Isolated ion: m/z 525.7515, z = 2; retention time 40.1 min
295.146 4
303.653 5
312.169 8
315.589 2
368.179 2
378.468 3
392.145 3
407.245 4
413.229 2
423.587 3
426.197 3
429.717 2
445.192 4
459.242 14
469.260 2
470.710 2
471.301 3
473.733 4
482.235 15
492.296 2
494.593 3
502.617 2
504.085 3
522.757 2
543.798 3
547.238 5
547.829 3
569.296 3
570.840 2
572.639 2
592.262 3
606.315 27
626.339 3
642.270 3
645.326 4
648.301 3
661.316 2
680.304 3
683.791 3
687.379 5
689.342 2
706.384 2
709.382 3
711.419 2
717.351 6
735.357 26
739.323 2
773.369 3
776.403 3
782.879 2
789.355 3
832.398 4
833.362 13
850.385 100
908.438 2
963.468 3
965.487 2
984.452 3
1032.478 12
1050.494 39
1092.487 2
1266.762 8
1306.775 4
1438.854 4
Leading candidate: SLDEFFHR
Confidence in the match: confident
Calculated mass: 1049.4930 Da | Precursor error: -4.4 ppm | Explained intensity: 62% | Bond coverage: 6 of 7 | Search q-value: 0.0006 | Termini: one end was not made by the enzyme
Peak identities: 459.242 (y3 +FHR), 606.315 (y4 +F), 735.357 (y5 +E), 368.179 (y5++), 850.385 (y6 +D), 963.468 (y7 +L), 482.235 (y7++), 445.192 (b4), 592.262 (b5 +F), 739.323 (b6 +F), 295.146 (y2-NH3), 717.351 (y5-H2O), 833.362 (y6-NH3), 1050.494 (parent), 392.145 (int. DEF)

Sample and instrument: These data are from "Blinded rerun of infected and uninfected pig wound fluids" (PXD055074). Taxon: Sus scrofa domesticus. Wound fluid from dressings; 500 µg protein in 6 M urea/RapiGest, 30 kDa filtrate kept as peptidome, C18 spin column cleanup; Evosep One, 15 cm C18, 30 samples/day, timsTOF HT DDA-PASEF. Conditions of this sample: material: wound fluid from dressing; time: 24 hours post infection (day 1); extract: endogenous peptides (30 kDa filtrate). Proteins were subjected to digestion with trypsin. The mass spectrometer was timsTOF HT.